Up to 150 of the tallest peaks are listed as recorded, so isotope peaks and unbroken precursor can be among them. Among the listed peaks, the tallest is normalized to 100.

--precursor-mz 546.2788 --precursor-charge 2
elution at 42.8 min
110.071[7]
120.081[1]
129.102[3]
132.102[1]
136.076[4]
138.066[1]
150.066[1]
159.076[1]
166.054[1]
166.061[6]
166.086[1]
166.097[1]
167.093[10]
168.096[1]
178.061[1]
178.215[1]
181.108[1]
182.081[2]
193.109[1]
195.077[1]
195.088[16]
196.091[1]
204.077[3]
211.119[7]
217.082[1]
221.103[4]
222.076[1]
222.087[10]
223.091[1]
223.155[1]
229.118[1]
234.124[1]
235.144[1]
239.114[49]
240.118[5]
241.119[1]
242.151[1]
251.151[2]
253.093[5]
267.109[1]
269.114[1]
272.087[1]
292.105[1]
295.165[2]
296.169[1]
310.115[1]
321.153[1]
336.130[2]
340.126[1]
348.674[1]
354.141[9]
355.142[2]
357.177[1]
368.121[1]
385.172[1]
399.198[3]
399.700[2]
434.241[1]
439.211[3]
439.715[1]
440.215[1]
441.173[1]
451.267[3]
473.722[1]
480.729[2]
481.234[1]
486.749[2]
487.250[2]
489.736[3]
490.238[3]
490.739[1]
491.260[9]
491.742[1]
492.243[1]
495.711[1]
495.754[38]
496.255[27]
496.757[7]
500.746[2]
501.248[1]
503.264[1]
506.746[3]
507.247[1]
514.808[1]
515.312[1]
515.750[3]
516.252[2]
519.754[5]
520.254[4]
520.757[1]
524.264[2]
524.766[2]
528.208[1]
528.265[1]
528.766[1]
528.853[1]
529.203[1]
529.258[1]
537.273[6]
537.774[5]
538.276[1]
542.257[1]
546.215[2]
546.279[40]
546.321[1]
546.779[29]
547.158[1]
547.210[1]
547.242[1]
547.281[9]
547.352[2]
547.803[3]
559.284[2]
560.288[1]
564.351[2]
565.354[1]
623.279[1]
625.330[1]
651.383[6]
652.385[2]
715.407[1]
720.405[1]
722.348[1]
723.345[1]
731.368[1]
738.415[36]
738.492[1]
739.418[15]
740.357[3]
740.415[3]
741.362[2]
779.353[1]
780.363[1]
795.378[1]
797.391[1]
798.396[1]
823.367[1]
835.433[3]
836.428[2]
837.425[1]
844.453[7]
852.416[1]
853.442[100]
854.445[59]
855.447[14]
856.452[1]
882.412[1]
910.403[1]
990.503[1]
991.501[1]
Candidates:
* THDSSIRYL | secure
Modifications: none; Cleavages seen: 8 of 8; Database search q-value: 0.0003; Source protein: Fibrinogen gamma chain (FGG, P02679); Organism: Homo sapiens; Observed mass: 1090.543 Da; Order not shown by the fragments: none
Ions assigned:
| m/z | ion |
|---|---|
| 110.071 | immonium H |
| 132.102 | y1 |
| 136.076 | immonium Y |
| 211.119 | a2 |
| 221.103 | b2-H2O |
| 239.114 | b2 |
| 240.118 | b2 iso1 |
| 241.119 | b2 iso2 |
| 253.093 | HD internal |
| 295.165 | y2 |
| 296.169 | y2 iso1 |
| 336.130 | b3-H2O |
| 340.126 | HDS internal |
| 354.141 | b3 |
| 355.142 | b3 iso1 |
| 399.198 | b7++ |
| 399.700 | b7++ iso1 |
| 434.241 | y3-NH3 |
| 441.173 | b4 |
| 451.267 | y3 |
| 480.729 | b8++ |
| 481.234 | b8++ iso1 |
| 486.749 | y8-H2O++ |
| 487.250 | y8-H2O++ iso1 |
| 495.754 | y8++ |
| 496.255 | y8++ iso1 |
| 496.757 | y8++ iso2 |
| 528.208 | b5 |
| 537.273 | precursor-H2O++ |
| 537.774 | precursor-H2O++ iso1 |
| 538.276 | precursor-H2O++ iso2 |
| 546.279 | precursor++ |
| 546.779 | precursor++ iso1 |
| 564.351 | y4 |
| 565.354 | y4 iso1 |
| 623.279 | b6-H2O |
| 651.383 | y5 |
| 652.385 | y5 iso1 |
| 720.405 | y6-H2O |
| 738.415 | y6 |
| 739.418 | y6 iso1 |
| 740.415 | y6 iso2 |
| 780.363 | b7-NH3 |
| 797.391 | b7 |
| 798.396 | b7 iso1 |
| 835.433 | y7-H2O |
| 853.442 | y7 |
| 854.445 | y7 iso1 |
| 855.447 | y7 iso2 |
| 856.452 | y7 iso3 |
| 990.503 | y8 |
| 991.501 | y8 iso1 |

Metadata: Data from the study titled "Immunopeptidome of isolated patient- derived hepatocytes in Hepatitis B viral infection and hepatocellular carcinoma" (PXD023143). The sample derives from Homo sapiens. Conditions of this sample: extract: HLA-I bound peptides (immunoprecipitation). The workflow contained no protease digestion step. MS2 spectra: HCD, acquired on Orbitrap Fusion Lumos.